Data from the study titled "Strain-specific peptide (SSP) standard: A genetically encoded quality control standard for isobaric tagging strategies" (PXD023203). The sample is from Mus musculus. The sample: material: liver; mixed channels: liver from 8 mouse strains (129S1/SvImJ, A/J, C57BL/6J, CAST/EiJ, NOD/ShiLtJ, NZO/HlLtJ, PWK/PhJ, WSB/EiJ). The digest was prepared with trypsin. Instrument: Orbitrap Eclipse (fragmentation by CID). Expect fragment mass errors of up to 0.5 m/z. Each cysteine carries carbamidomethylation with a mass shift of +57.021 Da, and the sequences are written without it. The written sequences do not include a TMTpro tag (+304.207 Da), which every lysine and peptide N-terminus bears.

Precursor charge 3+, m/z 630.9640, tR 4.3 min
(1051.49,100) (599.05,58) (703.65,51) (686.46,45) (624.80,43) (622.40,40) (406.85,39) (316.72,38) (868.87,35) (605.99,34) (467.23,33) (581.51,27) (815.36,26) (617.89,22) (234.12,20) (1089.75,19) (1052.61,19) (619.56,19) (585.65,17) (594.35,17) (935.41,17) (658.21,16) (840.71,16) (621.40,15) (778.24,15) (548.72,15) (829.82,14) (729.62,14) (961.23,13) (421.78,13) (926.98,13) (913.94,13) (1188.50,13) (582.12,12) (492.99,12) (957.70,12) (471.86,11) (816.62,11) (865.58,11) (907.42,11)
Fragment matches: 778.24 [y6], 907.42 [y7], 1051.49 [y9], 1188.50 [y10], 703.65 [b4], 840.71 [b5], 492.99 [b7^2+], 686.46 [b10^2+], 815.36 [b12^2+], 1052.61 [y9 13C]
Possible sequences:
1. QAQAHGSEEEEESR - 99%
Modifications: only the fixed ones; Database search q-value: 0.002; Organism: Mus musculus; Measured neutral mass: 1889.870 Da; Order not shown by the fragments: Q1-A4, G6-S7, S13-R14